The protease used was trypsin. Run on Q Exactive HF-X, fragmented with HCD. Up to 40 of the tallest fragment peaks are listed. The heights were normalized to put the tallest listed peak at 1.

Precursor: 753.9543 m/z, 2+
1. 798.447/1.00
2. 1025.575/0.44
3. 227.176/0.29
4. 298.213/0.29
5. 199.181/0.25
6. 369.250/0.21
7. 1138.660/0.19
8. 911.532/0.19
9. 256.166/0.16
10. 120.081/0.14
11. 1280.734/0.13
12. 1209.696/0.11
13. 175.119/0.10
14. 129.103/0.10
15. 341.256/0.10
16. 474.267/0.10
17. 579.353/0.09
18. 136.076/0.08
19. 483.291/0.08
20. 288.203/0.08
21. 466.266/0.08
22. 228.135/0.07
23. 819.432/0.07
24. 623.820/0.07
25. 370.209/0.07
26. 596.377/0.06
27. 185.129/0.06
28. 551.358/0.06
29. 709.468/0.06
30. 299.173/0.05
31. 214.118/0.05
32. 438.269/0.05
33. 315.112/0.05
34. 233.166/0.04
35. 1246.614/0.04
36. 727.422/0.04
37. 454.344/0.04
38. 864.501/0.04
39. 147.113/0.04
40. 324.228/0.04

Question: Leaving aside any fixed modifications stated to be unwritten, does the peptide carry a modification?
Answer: No, nothing to report.

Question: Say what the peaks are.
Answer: y(7)+ (798.447), y(9)+ (1025.575), b(2)+ (227.176), b(3)+ (298.213), a(2)+ (199.181), b(4)+ (369.250), y(10)+ (1138.660), y(8)+ (911.532), int. LAA (256.166), y(12)+ (1280.734), y(11)+ (1209.696), y(1)+ (175.119), a(4)+ (341.256), y(4)+ (474.267), b(6)-NH3+ (579.353), y(2)+ (288.203), int. LN (228.135), int. AALN (370.209), b(6)+ (596.377), int. LA (185.129), b(7)+ (709.468), int. ALN (299.173), int. LNLP (438.269)

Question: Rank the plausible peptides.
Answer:
  LLAALNLPQVGEIR (99%)

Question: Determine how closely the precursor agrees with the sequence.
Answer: The mass error is +0.7 ppm, as the calculated m/z is 753.9538.

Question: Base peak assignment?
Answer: The identity of the m/z 798.447 peak is y(7)+: the last 7 residues (PQVGEIR), charge 1+.

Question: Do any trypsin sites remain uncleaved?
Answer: Zero.

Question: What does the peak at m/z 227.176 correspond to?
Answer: The annotation at m/z 227.176 is b(2)+, which stands for the first 2 residues (LL), charge 1+.